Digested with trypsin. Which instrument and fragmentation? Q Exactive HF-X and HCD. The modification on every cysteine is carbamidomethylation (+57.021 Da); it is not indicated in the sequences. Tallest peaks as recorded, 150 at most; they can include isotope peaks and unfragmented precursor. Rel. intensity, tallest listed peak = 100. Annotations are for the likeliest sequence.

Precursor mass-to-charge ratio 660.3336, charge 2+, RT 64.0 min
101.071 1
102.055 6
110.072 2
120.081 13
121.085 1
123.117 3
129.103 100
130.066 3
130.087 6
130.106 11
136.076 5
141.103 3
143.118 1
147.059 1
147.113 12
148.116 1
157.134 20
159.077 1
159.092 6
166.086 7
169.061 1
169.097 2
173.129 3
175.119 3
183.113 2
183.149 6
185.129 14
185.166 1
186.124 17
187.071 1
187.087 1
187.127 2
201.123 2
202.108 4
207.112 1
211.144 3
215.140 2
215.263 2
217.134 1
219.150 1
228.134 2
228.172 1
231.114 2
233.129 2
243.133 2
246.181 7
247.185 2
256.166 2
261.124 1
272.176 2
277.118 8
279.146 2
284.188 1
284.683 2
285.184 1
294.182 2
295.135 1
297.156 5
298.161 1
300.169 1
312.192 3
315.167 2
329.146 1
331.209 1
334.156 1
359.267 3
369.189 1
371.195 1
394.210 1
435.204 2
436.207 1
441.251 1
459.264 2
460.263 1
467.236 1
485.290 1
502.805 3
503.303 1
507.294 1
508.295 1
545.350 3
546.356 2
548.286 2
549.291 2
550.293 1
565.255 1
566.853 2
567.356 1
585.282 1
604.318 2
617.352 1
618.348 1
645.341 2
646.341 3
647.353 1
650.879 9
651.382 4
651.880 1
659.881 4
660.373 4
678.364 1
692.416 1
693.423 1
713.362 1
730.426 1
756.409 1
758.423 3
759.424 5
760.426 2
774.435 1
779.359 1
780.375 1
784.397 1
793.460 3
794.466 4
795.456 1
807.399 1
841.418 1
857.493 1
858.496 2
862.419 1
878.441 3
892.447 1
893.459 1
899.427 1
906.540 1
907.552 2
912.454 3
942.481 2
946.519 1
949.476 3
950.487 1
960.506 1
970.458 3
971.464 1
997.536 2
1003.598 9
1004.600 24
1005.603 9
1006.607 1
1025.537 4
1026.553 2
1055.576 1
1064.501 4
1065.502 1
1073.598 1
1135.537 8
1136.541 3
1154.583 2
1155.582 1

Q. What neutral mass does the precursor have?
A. The expression (m/z − 1.00728) × 2 evaluates to 1318.653 Da.

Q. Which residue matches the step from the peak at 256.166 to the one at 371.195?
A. gap=115.029; residue=aspartate (D); residue mass=115.027

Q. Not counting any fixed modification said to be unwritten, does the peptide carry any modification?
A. No modification to report.

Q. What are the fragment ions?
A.
mz,ion
102.06,imm. E
120.08,imm. F
121.09,imm. F iso1
157.13,a(2)
166.09,y(1)
185.13,b(2)
228.13,GGL internal
228.17,a(3)
256.17,b(3)
277.12,y(2)-H2O
329.15,ADAA internal
371.20,b(4)
807.40,y(7)
878.44,y(8)
912.45,b(10)
949.48,y(9)
950.49,y(9) iso1
1025.54,b(11)
1064.50,y(10)
1065.50,y(10) iso1
1135.54,y(11)
1136.54,y(11) iso1
1154.58,b(12)
1155.58,b(12) iso1

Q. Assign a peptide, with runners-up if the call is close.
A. ALADAAREGGLEF
Estimated probability: 99%
Alternative assignments: nothing close
Probably mixed in: EGKPITFWLVK (2+, m/z 659.38): y(1) 147.11, b(2) 187.07, y(2) 246.18, b(3) 315.17, y(3) 359.27, y(5) 692.42, y(6) 793.46, y(7) 906.54, y(8) 1003.60